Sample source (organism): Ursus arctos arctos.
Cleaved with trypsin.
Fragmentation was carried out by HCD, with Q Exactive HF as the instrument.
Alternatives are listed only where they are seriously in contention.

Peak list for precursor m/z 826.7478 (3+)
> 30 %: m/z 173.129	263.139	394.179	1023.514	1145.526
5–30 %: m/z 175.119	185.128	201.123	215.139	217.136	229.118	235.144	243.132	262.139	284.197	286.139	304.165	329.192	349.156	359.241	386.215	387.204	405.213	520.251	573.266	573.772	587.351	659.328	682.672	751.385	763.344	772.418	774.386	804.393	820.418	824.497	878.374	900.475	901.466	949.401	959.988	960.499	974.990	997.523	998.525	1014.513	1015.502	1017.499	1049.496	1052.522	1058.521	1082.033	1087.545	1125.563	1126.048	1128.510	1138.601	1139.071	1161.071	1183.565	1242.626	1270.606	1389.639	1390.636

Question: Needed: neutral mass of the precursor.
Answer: (m/z − 1.00728) × 3 = 2477.222 Da.

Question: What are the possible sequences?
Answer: LDGFPPGRPSPDNLDQIC[+57.0215]LPNR
Conf.: 0.99

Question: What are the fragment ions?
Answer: 1023.514 is y18++, 286.139 is b3, 974.990 is y17++, 1015.502 is y8, 201.123 is a2, 900.475 is y7, 659.328 is y5, 175.119 is y1, 229.118 is b2, 386.215 is y3, 1014.513 is y18-H2O++, 1242.626 is y10, 1125.563 is y20++, 387.204 is internal IC[+57.0215]L, 772.418 is y6

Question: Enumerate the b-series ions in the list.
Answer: b2 and b3.

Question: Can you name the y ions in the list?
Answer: y1, y3, y5, y6, y7, y8, y10, y17, y18 and y20.

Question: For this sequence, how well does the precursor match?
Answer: Error in ppm: +3.8 (calculated m/z 826.7447).